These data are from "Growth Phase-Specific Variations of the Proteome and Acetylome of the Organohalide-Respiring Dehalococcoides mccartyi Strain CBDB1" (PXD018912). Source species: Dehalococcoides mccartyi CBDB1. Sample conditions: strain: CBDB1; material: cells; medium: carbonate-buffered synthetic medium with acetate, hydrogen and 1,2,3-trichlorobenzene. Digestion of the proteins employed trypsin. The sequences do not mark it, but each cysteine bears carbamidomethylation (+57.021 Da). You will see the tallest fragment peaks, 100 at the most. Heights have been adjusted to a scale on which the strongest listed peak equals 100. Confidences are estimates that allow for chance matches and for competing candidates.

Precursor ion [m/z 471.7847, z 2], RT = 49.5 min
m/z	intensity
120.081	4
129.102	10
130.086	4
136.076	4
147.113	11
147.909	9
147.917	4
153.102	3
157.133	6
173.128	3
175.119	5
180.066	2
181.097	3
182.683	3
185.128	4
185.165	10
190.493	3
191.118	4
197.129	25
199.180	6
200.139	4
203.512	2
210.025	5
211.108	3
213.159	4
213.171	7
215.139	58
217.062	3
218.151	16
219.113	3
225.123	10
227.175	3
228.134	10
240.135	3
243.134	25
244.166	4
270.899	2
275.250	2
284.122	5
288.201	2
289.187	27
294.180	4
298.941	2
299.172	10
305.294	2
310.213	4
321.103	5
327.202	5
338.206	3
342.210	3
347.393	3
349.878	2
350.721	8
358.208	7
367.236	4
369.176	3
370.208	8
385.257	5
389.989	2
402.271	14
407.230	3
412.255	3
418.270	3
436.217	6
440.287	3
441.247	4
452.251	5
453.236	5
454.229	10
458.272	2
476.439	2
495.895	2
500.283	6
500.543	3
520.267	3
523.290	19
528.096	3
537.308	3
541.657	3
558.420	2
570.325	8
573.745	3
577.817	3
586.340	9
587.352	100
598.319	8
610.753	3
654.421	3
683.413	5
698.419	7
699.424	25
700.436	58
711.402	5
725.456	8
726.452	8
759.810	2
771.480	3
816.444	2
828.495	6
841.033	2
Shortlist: {"ELINALAAK": "very high, 99%"}
Modified residues: none
Error: +0.3 ppm
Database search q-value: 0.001
Organism: Dehalococcoides mccartyi
Observed mass: 941.555 Da
Explained peaks:
147.113  y1
218.151  y2
289.187  y3
402.271  y4
587.352  y6
294.180  y6++
700.436  y7
350.721  y7++
243.134  b2
129.102  y1-H2O
130.086  y1-NH3
200.139  y2-H2O
570.325  y6-NH3
683.413  y7-NH3
342.210  y7-NH3++
225.123  b2-H2O
338.206  b3-H2O
452.251  b4-H2O
453.236  b4-NH3
523.290  b5-H2O
215.139  a2
157.133  int(AL-CO)
185.128  int(AL)
199.180  int(LI-CO)
227.175  int(LI)
228.134  int(IN)
299.172  int(INA)
327.202  int(ALAA)
370.208  int(NALA)
412.255  int(LINA)